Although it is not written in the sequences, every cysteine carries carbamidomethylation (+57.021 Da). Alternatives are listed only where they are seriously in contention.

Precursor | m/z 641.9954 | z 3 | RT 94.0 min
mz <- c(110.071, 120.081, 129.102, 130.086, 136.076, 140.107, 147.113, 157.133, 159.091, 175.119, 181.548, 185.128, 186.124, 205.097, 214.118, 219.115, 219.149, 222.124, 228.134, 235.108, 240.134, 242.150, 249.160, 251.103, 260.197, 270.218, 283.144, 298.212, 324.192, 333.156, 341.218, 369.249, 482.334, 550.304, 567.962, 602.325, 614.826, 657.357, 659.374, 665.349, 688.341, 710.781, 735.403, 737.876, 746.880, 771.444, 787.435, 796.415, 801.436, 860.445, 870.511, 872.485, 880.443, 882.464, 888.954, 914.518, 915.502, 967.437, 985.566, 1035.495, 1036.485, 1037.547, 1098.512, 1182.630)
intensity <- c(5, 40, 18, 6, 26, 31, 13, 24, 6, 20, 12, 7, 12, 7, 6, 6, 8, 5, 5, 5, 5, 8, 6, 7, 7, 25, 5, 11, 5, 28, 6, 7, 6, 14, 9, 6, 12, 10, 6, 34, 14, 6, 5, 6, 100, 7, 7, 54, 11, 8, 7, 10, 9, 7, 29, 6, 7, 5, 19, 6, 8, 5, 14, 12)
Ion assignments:
175.12  y1
688.34  y6
550.30  y9²⁺
614.83  y10²⁺
665.35  y11²⁺
746.88  y12²⁺
796.42  y13²⁺
860.45  y14²⁺
888.95  y15²⁺
205.10  b2
333.16  b3
737.88  y12-H2O²⁺
880.44  y15-NH3²⁺
228.13  QV internal
120.08  immonium F
136.08  immonium Y
Suggested sequence: FGQVYTEAK[Propionyl]RPPGFDR
Match confidence: fairly confident, 85%
Mods: propionylation on K9
Mass error: +0.2 ppm
Matched intensity: 48%
Bond coverage: 9 of 15
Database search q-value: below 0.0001
From protein: Dolichyl-diphosphooligosaccharide--protein glycosyltransferase subunit STT3A (STT3A, P46977)
Position in protein: 647-662
Species: Homo sapiens
Order not fixed by the main ion series: A8-R10, P11-D15

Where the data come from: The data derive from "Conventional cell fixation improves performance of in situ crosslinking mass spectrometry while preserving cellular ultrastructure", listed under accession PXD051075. The study's record names Escherichia coli and Homo sapiens. Experimental condition: strain: A549; material: cells; treatment: no fixation; dose: 1 mM labeling reagent; time: 30 min labeling; medium: Ham's F-12K with 10% FBS. Proteins were digested with trypsin. Spectra were acquired by HCD fragmentation; the instrument was Orbitrap Eclipse.